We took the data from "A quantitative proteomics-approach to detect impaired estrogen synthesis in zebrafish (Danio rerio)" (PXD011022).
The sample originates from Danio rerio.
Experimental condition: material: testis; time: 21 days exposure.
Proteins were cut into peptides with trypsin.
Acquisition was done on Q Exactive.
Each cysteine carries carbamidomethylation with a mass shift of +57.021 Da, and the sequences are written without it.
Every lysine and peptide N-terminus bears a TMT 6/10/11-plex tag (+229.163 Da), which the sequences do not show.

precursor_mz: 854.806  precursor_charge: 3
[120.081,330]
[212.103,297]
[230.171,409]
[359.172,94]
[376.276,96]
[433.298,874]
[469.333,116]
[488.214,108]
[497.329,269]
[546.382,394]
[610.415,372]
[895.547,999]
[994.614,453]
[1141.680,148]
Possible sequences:
- PGILLGDVFPNFEADTTIGK 0.90
Theoretical neutral mass: 2561.4147 Da | Matched intensity: 100% | Bond coverage: 8 of 19 | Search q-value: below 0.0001 | Taxon: Danio rerio | Observed mass: 2561.396 Da | Order not shown by the fragments: P1-I3, L5-D7, P10-T17
Annotation:
b7 895.547
y2 433.298
b8 994.614
tag ion 230.171
y3 546.382
b4 610.415
imm F 120.081
internal PN 212.103
b3 497.329
b9 1141.680
a3 469.333
internal PNFE 488.214
y1 376.276
internal FPN 359.172